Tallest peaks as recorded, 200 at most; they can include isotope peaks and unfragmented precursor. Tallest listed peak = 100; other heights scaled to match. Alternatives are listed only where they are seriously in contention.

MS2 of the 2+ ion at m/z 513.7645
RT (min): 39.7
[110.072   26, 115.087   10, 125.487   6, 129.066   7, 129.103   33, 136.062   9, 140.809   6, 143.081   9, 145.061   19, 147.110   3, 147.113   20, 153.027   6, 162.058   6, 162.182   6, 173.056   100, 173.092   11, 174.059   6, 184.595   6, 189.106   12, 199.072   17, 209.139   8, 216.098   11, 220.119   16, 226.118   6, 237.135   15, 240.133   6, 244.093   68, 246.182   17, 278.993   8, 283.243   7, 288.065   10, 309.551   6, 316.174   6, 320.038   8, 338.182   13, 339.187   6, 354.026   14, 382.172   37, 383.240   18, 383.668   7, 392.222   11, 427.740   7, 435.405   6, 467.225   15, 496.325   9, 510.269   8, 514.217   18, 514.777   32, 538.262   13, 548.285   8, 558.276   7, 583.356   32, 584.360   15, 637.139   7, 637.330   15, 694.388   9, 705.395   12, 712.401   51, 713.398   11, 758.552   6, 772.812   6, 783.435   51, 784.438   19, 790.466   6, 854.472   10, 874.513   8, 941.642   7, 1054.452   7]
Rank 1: DGAAESLHVK
Probability correct: 0.99
PTMs: none
Elemental formula: C43H71N13O16
Monoisotopic mass: 1025.5142 Da
Intensity explained: 66%
Cleavages seen: 8 of 9
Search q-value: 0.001
Observed mass: 1025.514 Da
Specificity: one end was not made by the enzyme
Residues whose order the peaks leave open: D1-G2
Assigned peaks: 147.11 = y1, 246.18 = y2, 383.24 = y3, 496.33 = y4, 583.36 = y5, 712.40 = y6, 783.44 = y7, 392.22 = y7²⁺, 854.47 = y8, 427.74 = y8²⁺, 173.06 = b2, 244.09 = b3, 129.10 = y1-H2O, 694.39 = y6-H2O, 382.17 = b8-H2O²⁺, 145.06 = a2, 216.10 = a3, 115.09 = internal AA-CO, 129.07 = internal GA, 143.08 = internal AA, 209.14 = internal HV-CO, 237.14 = internal HV, 338.18 = internal SLH, 467.23 = internal ESLH, 110.07 = H immonium, 174.06 = b2 isotope, 339.19 = internal SLH isotope, 584.36 = y5 isotope, 713.40 = y6 isotope, 784.44 = y7 isotope

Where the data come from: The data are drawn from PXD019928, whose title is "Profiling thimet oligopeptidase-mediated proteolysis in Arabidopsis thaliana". Sampled organism(s): Arabidopsis thaliana. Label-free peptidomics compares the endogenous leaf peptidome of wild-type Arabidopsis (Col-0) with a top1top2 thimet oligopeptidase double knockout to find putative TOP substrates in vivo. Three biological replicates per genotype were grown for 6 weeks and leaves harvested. Sample details: strain: Col-0; material: leaf (rosette); genotype: wild type; time: 6 weeks; extract: TCA/acetone extract, SCX peptide enrichment. enzyme=trypsin. Data acquired on Q Exactive HF-X.